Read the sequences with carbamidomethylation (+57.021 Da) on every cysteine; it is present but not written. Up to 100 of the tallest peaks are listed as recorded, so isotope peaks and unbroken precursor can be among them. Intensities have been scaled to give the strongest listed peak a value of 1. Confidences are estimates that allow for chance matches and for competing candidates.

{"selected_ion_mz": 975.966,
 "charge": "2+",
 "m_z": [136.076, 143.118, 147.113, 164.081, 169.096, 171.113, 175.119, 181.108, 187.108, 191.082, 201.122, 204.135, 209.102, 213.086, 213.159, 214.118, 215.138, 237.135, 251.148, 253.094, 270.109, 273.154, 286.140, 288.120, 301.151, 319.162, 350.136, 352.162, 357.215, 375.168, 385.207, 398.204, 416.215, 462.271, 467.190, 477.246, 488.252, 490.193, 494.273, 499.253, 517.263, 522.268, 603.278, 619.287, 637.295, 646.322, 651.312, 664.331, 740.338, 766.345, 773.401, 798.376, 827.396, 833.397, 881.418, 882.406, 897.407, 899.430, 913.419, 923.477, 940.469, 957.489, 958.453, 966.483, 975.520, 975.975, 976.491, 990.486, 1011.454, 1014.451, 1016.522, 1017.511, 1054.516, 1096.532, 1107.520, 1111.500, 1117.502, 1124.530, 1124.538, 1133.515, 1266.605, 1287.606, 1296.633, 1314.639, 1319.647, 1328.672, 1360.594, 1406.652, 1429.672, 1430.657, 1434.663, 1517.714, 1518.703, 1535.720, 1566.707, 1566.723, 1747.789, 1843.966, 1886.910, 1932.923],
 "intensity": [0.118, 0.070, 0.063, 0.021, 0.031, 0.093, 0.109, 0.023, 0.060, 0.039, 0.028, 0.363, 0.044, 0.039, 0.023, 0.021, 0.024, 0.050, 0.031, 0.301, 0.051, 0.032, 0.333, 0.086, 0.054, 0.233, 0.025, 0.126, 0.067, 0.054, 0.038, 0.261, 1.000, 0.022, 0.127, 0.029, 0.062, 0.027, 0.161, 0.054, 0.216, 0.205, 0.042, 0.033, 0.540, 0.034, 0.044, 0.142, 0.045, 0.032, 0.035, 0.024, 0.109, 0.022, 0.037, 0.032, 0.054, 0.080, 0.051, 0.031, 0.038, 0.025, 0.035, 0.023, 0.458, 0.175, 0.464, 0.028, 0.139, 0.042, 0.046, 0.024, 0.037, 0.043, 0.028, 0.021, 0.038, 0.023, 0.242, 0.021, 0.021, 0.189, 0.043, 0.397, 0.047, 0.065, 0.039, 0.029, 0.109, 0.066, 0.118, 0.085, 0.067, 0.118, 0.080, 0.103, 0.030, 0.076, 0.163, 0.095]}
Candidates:
1) AVDVHDPYNLYFTPN[Deamidated]GK, probability 99%
Calculated monoisotopic mass: 1949.9159 Da; Share of listed intensity explained: 69%; Cleavages seen: 14 of 16; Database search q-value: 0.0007; From protein: Lactonase, 7-bladed beta-propeller (SRIMR7_34160, A0ABY3ZA52); Residues the ladder does not order: A1-V2, P7-Y8
Peak identities: 136.076 -> Imm-Y, 143.118 -> a2, 147.113 -> y1, 171.113 -> b2, 187.108 -> y2-17, 204.135 -> y2, 213.086 -> DP internal, 237.135 -> VH internal, 253.094 -> HD internal, 270.109 -> PN[Deamidated]G internal, 286.140 -> b3, 301.151 -> y3-18, 319.162 -> y3, 352.162 -> DVH internal, 357.215 -> a4, 375.168 -> PYN internal, 385.207 -> b4, 398.204 -> y4-18, 416.215 -> y4, 467.190 -> DVHD internal, 488.252 -> PYNL internal, 490.193 -> DPYN internal, 494.273 -> a5, 499.253 -> y5-18, 517.263 -> y5, 522.268 -> b5, 619.287 -> b6-18, 637.295 -> b6, 646.322 -> y6-18, 651.312 -> PYNLY internal, 664.331 -> y6, 827.396 -> y7, 833.397 -> y14^2, 882.406 -> y15-17^2, 897.407 -> b8, 940.469 -> y8, 1011.454 -> b9, 1054.516 -> y9, 1107.520 -> b10-17, 1124.538 -> b10, 1287.606 -> b11, 1296.633 -> y11-18, 1314.639 -> y11, 1429.672 -> y12, 1434.663 -> b12, 1517.714 -> b13-18, 1535.720 -> b13, 1566.723 -> y13, 1747.789 -> b15

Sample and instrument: Taxonomy: Streptomyces rimosus subsp. rimosus. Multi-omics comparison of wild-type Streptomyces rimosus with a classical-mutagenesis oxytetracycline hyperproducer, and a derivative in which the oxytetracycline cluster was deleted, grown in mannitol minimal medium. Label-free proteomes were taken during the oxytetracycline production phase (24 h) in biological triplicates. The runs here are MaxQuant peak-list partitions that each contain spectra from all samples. Sample details: material: cells. Proteolysis: trypsin. Acquired on Q Exactive HF. The software merged each recognised isotope cluster into one peak at charge 1.